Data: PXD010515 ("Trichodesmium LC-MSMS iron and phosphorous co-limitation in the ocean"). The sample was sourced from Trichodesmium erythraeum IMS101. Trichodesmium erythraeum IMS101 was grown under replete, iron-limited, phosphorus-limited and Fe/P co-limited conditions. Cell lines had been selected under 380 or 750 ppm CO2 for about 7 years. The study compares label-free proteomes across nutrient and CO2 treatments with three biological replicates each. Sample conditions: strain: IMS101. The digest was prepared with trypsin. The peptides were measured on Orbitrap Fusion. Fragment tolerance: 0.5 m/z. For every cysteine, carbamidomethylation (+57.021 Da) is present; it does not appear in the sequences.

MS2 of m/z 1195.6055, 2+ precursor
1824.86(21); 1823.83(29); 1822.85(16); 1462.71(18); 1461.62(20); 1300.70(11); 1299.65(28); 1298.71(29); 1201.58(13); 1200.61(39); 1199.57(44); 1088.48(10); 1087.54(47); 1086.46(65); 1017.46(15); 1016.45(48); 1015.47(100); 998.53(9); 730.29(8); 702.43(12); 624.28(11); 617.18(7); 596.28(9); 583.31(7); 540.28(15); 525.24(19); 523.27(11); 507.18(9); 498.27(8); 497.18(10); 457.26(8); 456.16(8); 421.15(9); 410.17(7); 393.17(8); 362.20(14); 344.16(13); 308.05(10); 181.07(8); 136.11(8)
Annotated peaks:
Imm-Y	136.11
y4-NH3+	456.16
a5+	540.28
y7+	702.43
y10-NH3+	998.53
y10+	1015.47
y10+ 13C	1016.45
y11+	1086.46
y11+ 13C	1087.54
y12+	1199.57
y12+ 13C	1200.61
y13+	1298.71
y13+ 13C	1299.65
y14+	1461.62
y14+ 13C	1462.71
y17+	1822.85
First choice: FSYGLPTYYVIAPSEASANLAR
Estimated probability: 0.90
Modifications: none | Elemental formula: C111H164N26O33 | Monoisotopic mass: 2389.1954 Da | Mass error: +0.4 ppm | Intensity explained: 65% | Cleavages seen: 7 of 21 | Source protein: Glutamyl-tRNA(Gln) amidotransferase subunit A (gatA, Q113L8) | Position in protein: 301-322 | Organism: Trichodesmium erythraeum | Precursor neutral mass: 2389.196 Da | Order not fixed by the main ion series: F1-L5, P6-Y8, P13-E15, A16-R22